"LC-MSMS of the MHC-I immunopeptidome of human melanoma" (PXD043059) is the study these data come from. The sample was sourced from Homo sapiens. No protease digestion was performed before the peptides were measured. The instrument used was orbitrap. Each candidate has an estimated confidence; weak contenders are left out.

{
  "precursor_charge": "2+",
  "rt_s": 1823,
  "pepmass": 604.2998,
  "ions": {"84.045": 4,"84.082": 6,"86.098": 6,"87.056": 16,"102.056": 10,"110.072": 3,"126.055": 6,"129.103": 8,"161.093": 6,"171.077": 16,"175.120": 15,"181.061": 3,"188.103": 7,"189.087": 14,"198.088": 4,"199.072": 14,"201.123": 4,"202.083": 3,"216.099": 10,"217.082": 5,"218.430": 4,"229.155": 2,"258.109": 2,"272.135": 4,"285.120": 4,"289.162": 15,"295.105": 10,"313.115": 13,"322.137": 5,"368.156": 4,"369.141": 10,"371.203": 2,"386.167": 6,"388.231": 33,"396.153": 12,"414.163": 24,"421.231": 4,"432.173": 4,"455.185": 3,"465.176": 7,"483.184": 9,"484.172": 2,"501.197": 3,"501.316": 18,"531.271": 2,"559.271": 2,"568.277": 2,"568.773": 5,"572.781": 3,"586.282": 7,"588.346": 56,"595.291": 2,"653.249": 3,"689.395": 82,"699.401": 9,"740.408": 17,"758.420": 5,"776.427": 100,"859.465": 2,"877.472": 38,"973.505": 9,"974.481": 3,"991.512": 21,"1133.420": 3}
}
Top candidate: ESNTSTSIVNR, 99%
Molecular formula: C47H82N16O21
Matched intensity: 74%
Backbone bonds with an ion: 9 of 10
Protein match: Zinc fingers and homeoboxes protein 1 (ZHX1, Q9UKY1)
Precursor neutral mass: 1206.585 Da
Fragment assignments: 84.045: imm. E-18 | 86.098: imm. L/I | 87.056: imm. N | 102.056: a1 | 175.120: y1 | 188.103: internal-NT-28 | 189.087: a2 | 198.088: internal-NT-18 | 199.072: b2-18 | 201.123: internal-SI | 202.083: internal-SN | 216.099: internal-NT | 217.082: b2 | 272.135: y2-17 | 289.162: y2 | 313.115: b3-18 | 371.203: y3-17 | 388.231: y3 | 414.163: b4-18 | 432.173: b4 | 501.197: b5-18 | 501.316: y4 | 588.346: y5 | 595.291: precursor-18^2 | 689.395: y6 | 758.420: y7-18 | 776.427: y7 | 859.465: y8-18 | 877.472: y8 | 973.505: y9-18 | 991.512: y9